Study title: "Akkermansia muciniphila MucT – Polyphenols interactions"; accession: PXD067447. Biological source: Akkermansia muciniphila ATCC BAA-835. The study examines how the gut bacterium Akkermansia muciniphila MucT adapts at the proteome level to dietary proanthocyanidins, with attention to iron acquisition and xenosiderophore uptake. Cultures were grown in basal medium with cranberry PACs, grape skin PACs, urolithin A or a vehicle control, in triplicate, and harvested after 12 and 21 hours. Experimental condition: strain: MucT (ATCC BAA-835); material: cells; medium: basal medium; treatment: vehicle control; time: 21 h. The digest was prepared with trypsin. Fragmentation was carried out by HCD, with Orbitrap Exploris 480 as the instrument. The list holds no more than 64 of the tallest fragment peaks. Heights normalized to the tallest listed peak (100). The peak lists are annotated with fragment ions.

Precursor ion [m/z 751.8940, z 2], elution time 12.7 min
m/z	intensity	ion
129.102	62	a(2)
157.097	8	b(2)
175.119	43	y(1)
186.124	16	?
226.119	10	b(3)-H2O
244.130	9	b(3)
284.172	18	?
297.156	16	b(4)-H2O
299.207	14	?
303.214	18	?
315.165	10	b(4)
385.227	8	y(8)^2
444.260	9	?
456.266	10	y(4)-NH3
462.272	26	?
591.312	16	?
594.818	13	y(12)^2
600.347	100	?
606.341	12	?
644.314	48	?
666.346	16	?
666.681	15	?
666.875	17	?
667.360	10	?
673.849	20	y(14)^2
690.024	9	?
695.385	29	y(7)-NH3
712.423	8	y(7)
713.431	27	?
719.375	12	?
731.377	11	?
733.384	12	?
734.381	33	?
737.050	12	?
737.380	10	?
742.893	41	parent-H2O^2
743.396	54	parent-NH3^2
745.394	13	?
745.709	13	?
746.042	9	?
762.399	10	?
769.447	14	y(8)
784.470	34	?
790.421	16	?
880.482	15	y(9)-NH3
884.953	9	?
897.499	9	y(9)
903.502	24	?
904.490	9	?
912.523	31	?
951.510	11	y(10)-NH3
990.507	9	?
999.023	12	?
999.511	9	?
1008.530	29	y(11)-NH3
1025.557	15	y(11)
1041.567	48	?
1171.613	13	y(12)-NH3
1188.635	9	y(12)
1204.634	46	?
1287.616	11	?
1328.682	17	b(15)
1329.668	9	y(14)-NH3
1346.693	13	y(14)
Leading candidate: GVSAYGAQGPAAAARR, probability 99%
Mods: none; Molecular formula: C63H103N23O20; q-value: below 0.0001; From protein: Fibronectin type-III domain-containing protein (Amuc_1593, B2ULM6); Protein positions: 471-486; Species: Akkermansia muciniphila; Precursor neutral mass: 1501.773 Da; Residues whose order the peaks leave open: G1-V2, G6-A7, P10-R15